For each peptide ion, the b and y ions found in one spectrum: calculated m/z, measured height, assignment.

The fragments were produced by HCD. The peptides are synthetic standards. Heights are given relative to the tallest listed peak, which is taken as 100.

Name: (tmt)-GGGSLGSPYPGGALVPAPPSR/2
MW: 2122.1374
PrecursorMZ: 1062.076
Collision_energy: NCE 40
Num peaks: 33
175.119 43 y1
287.192 17 b1
344.213 15 b2
359.204 13 y3
401.235 25 b3
456.257 64 y4
488.267 72 b4
527.294 9 y5
601.351 43 b5
624.346 100 y6
658.372 70 b6
723.415 18 y7
745.404 86 b7
836.499 10 y8
842.457 8 b8
907.536 7 y9
964.557 9 y10
1005.520 61 b9
1021.579 12 y11
1118.632 75 y12
1159.594 6 b11
1216.616 12 b12
1281.695 10 y13
1287.653 22 b13
1378.748 66 y14
1400.737 19 b14
1465.780 11 y15
1499.806 9 b15
1522.801 28 y16
1635.885 7 y17
1722.917 4 y18
1836.960 4 y20
1949.033 4 b20

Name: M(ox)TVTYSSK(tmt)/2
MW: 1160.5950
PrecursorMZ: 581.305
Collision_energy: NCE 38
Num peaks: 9
249.090 81 b2
348.159 26 b3
376.276 34 y1
449.206 5 b4
463.308 46 y2
550.340 100 y3
713.403 61 y4
814.451 91 y5
913.519 24 y6

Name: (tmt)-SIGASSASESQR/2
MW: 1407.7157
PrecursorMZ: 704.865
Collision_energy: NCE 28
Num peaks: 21
175.119 60 y1
303.178 7 y2
317.202 76 b1
390.210 100 y3
430.286 66 b2
487.308 24 b3
558.345 38 b4
606.284 10 y5
645.377 18 b5
677.321 13 y6
732.409 14 b6
764.353 12 y7
803.446 26 b7
851.385 22 y8
890.478 18 b8
922.422 11 y9
979.444 65 y10
1019.521 59 b9
1092.528 28 y11
1106.553 14 b10
1234.611 17 b11

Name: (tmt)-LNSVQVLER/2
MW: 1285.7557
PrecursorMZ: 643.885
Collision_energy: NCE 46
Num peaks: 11
175.119 100 y1
304.162 11 y2
343.254 27 b1
417.246 10 y3
457.297 35 b2
544.329 91 b3
643.398 60 b4
771.456 56 b5
830.473 6 y7
870.525 7 b6
944.516 9 y8

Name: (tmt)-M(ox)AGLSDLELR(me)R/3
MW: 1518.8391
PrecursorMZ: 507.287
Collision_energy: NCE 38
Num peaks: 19
173.121 1 y2^2
175.119 28 y1
229.664 27 y3^2
294.185 2 y4^2
350.727 100 y5^2
377.206 4 b1
408.240 5 y6^2
448.243 3 b2
451.756 3 y7^2
458.320 3 y3
505.264 8 b3
508.298 2 y8^2
536.809 8 y9^2
572.328 31 y10^2
587.362 2 y4
618.348 4 b4
673.371 1 b10^2
700.446 3 y5
820.407 4 b6

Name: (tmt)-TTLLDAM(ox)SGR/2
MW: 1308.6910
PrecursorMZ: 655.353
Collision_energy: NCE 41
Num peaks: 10
175.119 37 y1
232.140 27 y2
319.172 20 y3
331.218 29 b1
432.266 39 b2
537.245 8 y5
545.350 53 b3
658.434 25 b4
773.461 100 b5
844.498 28 b6

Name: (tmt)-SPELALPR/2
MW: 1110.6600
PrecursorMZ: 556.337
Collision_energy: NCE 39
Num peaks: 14
175.119 42 y1
272.172 51 y2
317.202 99 b1
385.256 10 y3
398.240 5 y7^2
414.255 1 b2
456.293 11 y4
543.298 62 b3
569.377 49 y5
656.382 52 b4
698.420 6 y6
727.419 100 b5
795.472 65 y7
840.503 33 b6

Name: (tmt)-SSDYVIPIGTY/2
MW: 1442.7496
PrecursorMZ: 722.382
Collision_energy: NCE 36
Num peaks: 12
182.081 13 y1
283.129 4 y2
317.202 2 b1
340.150 2 y3
404.234 2 b2
519.261 38 b3
550.287 12 y5
682.325 68 b4
781.393 100 b5
894.477 50 b6
991.530 2 b7
1104.614 2 b8

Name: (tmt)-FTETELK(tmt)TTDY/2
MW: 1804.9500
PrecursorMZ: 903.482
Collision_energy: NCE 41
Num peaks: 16
297.108 3 y2
377.239 50 b1
478.286 23 b2
607.329 58 b3
654.384 14 b7^2
704.908 8 b8^2
708.377 40 b4
812.945 18 b10^2
837.419 100 b5
856.461 20 y5
950.503 34 b6
969.545 9 y6
1098.588 4 y7
1199.636 6 y8
1328.678 3 y9
1429.726 5 y10

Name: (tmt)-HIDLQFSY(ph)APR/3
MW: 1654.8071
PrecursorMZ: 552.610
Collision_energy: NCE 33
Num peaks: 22
175.119 7 y1
184.118 1 b1^2
240.660 2 b2^2
272.172 10 y2
298.174 100 b3^2
337.139 14 y5^2
343.209 11 y3
354.716 29 b4^2
367.229 30 b1
410.673 11 y6^2
418.745 35 b5^2
480.313 13 b2
492.279 5 b6^2
586.238 28 y4
595.340 81 b3
673.271 75 y5
708.424 38 b4
741.355 1 b10^2
820.339 79 y6
836.483 20 b5
948.398 1 y7
1061.482 3 y8